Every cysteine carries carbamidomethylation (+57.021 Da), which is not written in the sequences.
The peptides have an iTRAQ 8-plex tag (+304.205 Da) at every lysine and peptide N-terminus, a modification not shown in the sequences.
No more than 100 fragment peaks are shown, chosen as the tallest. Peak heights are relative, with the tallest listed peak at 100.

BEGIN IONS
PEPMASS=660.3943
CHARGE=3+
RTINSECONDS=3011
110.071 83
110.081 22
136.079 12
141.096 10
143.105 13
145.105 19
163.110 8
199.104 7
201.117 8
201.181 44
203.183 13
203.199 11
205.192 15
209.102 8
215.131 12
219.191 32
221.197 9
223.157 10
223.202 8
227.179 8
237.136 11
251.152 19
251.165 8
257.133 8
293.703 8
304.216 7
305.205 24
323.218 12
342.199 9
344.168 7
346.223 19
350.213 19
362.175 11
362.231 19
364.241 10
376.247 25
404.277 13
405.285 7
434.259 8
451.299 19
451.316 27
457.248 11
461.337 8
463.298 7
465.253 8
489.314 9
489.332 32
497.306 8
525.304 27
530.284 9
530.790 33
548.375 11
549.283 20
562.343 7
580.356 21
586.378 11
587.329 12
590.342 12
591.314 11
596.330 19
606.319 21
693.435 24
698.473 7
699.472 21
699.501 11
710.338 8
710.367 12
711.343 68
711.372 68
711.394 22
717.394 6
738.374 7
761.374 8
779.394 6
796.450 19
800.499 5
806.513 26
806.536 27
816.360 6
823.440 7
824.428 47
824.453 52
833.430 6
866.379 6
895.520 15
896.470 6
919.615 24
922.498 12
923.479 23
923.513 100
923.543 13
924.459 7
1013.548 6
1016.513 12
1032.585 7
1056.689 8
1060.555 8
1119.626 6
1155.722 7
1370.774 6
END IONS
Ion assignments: imm. H = 110.071 | b(1) = 362.231 | y(5)-H2O^2 = 451.299 | y(1) = 451.316 | internal IVHL = 463.298 | a(2) = 497.306 | b(2) = 525.304 | b(7)^2 = 530.790 | y(2)-H2O = 562.343 | y(2) = 580.356 | b(8)^2 = 587.329 | b(3) = 596.330 | y(3) = 693.435 | b(4) = 711.372 | a(5) = 796.450 | y(4) = 806.536 | b(5) = 824.453 | a(6) = 895.520 | y(5) = 919.615 | b(6) = 923.513 | y(6) = 1056.689 | b(7) = 1060.555 | y(7) = 1155.722
Candidates, best first:
1) GYADIVHLLLEK, confident, 99%
Chemical formula: C78[13C]14H151N21[15N]2O24; Share of listed intensity explained: 38%; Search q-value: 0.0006; Source protein: Osteoclast stimulating factor 1 (OSTF1, A0ABI7YNR4); Residues: 220-231; Measured neutral mass: 1978.161 Da; Residues the ladder does not order: none

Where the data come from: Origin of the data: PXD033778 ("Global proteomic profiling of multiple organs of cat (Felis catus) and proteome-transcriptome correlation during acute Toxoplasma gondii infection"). This sample is of Felis catus origin. Experimental condition: time: 7 days post-infection. Proteins were proteolysed with trypsin. For these measurements the instrument was TripleTOF 5600.